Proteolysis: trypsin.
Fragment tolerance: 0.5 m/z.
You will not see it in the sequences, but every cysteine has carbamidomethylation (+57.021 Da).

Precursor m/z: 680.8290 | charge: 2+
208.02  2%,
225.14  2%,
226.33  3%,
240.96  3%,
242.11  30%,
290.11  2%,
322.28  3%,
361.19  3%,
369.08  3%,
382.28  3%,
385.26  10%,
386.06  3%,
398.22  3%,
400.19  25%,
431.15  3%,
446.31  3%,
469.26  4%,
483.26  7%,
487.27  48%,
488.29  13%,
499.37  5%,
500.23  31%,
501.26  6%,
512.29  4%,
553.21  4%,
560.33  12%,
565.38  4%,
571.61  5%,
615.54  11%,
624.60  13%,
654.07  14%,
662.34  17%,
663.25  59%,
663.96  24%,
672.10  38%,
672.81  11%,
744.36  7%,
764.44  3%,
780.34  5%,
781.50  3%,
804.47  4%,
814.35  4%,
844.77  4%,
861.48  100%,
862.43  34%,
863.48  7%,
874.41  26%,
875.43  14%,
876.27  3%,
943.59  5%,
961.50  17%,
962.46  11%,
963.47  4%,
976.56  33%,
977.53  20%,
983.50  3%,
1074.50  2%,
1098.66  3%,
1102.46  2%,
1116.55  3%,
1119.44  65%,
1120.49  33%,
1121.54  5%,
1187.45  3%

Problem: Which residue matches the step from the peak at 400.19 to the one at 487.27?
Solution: The observed gap, 87.08, agrees with the residue mass of serine (S), 87.03.

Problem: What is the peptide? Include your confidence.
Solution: LQE(me)DPNYSPQR (90%)

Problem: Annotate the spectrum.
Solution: 861.48: y7 | 1119.44: y9 | 487.27: y4 | 672.10: precursor-H2O(2+) | 862.43: y7 M+1 | 1120.49: y9 M+1 | 976.56: y8 | 500.23: b4 | 242.11: b2 | 874.41: b7 | 400.19: y3 | 977.53: y8 M+1 | 961.50: b8 | 875.43: b7 M+1 | 624.60: y10(2+) | 488.29: y4 M+1 | 560.33: y9(2+) | 615.54: y10-H2O(2+) | 962.46: b8 M+1 | 672.81: precursor-NH3(2+) | 385.26: b3 | 483.26: b4-NH3 | 501.26: b4 M+1 | 469.26: y4-H2O | 382.28: y3-H2O | 764.44: y6 | 386.06: b3 M+1 | 225.14: b2-NH3 | 1102.46: y9-NH3

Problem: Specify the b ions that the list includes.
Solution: b2, b3, b4, b7 and b8.

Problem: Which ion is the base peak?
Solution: Identity of m/z 861.48: y7 - the last 7 residues (PNYSPQR), charge 1+.

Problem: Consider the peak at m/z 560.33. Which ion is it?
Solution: The peak at m/z 560.33 belongs to y9(2+), i.e. the last 9 residues (EDPNYSPQR), charge 2+.

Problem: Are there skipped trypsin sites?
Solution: No missed cleavages.